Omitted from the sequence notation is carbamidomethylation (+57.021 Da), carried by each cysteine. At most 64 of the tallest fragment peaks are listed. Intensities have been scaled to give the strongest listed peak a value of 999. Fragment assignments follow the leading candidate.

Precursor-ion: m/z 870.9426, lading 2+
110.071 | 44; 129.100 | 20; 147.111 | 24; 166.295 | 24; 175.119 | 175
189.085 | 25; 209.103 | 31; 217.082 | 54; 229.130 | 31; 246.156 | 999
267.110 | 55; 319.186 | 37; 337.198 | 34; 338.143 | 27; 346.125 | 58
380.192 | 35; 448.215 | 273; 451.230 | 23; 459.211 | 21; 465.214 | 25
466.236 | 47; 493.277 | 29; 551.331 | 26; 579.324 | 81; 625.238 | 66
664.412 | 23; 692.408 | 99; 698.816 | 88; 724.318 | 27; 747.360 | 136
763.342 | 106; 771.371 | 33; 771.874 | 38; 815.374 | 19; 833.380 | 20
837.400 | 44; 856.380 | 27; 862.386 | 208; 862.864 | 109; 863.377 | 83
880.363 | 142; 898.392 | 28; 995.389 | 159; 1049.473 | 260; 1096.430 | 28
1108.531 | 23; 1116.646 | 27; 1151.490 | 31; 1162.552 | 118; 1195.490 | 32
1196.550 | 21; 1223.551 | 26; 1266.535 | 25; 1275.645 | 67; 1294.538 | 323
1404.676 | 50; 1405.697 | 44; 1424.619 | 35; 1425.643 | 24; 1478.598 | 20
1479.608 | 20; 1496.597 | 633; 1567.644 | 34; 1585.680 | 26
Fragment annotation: 147.111 is y1 | 465.214 is y4 | 625.238 is y5 | 724.318 is y6 | 837.400 is y7 | 1049.473 is y9 | 1162.552 is y10 | 1275.645 is y11 | 1404.676 is y12 | 771.371 is y13(2+) | 337.198 is b3 | 466.236 is b4 | 579.324 is b5 | 692.408 is b6 | 1116.646 is b10 | 129.100 is y1-18 | 319.186 is b3-18 | 551.331 is a5 | 664.412 is a6 | 110.071 is Imm-H | 771.874 is y13(2+) isotope
Suggested sequence: KAHEILPDLVCCSAK
Probability: 99%
Modifications: only the fixed ones; Formula: C74H125N21O23S2; Calculated monoisotopic mass: 1739.8699 Da; Precursor error: +0.5 ppm; Explained intensity: 22%; Backbone bonds with an ion: 10 of 14; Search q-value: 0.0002; Protein: T-complex protein 1 subunit theta (CCT8, Q3ZCI9); Observed mass: 1739.871 Da

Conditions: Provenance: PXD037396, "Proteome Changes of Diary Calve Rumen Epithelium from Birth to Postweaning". The sample originates from Bos taurus. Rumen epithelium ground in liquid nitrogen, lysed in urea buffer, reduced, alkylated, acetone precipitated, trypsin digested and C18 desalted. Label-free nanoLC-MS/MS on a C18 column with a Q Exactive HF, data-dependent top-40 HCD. Sample conditions: strain: Holstein; material: rumen epithelium. Digestion enzyme: trypsin. Tandem mass spectra were obtained on Q Exactive HF by means of HCD fragmentation.